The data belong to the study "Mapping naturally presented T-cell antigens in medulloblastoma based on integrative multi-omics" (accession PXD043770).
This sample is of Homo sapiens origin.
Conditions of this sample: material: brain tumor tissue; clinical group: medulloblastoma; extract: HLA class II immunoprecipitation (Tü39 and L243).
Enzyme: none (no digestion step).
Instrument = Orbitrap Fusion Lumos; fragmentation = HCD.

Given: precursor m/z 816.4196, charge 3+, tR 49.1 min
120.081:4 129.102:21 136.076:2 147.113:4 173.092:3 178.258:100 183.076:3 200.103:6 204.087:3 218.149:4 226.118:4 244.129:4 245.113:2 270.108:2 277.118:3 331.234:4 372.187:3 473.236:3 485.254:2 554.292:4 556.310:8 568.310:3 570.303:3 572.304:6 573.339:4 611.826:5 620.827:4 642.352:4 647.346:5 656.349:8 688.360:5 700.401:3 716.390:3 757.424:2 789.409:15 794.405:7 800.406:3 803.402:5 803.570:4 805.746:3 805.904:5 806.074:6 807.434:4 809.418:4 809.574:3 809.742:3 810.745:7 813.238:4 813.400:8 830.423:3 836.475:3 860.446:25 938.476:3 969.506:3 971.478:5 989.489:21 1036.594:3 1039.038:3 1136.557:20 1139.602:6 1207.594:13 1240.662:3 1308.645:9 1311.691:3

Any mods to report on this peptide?
Negative.

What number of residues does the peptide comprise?
24 amino acid residues.

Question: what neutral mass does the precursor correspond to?
2446.237 Da = 3 × (m/z − 1.00728).

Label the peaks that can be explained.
{"147.113": "y1", "331.234": "y3", "573.339": "y5", "688.360": "y6", "789.409": "y7", "860.446": "y8", "989.489": "y9", "1136.557": "y10", "1207.594": "y11", "1308.645": "y12", "938.476": "y18++", "372.187": "b4", "473.236": "b5", "572.304": "b6", "700.401": "b7", "757.424": "b8", "969.506": "b10", "485.254": "b10++", "1139.602": "b12", "570.303": "b12++", "1240.662": "b13", "620.827": "b13++", "1311.691": "b14", "656.349": "b14++", "794.405": "b16++", "129.102": "y1-H2O", "556.310": "y5-NH3", "971.478": "y9-H2O", "554.292": "b6-H2O", "611.826": "b13-H2O++", "647.346": "b14-H2O++", "810.745": "precursor-NH3+++", "173.092": "internal-TA", "200.103": "internal-QA", "244.129": "internal-DK", "270.108": "internal-GPD", "277.118": "internal-FE", "120.081": "imm. F"}

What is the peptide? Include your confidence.
1) GADKTVKGPDGLTAFEATDNQAIK, very high, 99%

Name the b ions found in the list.
b4, b5, b6, b7, b8, b10, b12, b13, b14 and b16.